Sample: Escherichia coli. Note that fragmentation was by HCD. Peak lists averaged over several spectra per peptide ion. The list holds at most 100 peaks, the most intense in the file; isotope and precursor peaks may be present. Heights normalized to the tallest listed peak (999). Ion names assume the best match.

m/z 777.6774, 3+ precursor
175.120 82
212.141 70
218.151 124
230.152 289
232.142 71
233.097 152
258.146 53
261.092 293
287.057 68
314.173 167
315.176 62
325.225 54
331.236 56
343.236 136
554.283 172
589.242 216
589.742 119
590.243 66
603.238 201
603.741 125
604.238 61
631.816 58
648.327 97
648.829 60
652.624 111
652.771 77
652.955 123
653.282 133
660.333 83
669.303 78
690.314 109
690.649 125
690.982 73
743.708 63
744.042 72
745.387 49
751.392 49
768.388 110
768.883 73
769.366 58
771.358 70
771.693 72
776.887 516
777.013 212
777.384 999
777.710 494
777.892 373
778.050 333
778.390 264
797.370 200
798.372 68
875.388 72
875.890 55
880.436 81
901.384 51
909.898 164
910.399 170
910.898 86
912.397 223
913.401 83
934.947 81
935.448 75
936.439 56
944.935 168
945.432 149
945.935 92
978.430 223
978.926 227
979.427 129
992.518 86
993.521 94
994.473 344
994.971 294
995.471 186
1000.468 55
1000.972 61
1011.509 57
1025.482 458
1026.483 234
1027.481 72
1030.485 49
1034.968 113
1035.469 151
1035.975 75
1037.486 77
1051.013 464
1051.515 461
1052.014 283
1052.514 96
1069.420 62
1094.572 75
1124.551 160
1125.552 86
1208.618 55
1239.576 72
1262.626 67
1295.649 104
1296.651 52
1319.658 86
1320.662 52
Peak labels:
y(1) +R 175.120
y(5) 554.283
y(7) +QD 797.370
y(8) +D 912.397
y(9) +L 1025.482
y(10) +V 1124.551
y(18)(3+) 690.982
b(2) +ME 261.092
a(2) 233.097
y(7) M+1 798.372
y(8) M+1 913.401
y(9) M+1 1026.483
y(9) M+2 1027.481
y(10) M+1 1125.552
Call: MELHCPQCQHVLDQDNGHAR [0.99]
Formula: C94H147N33O31S3
Calculated monoisotopic mass: 2330.0103 Da
Protein: Uncharacterized protein YfgJ (yfgJ, P76575)
Protein's organism: Escherichia coli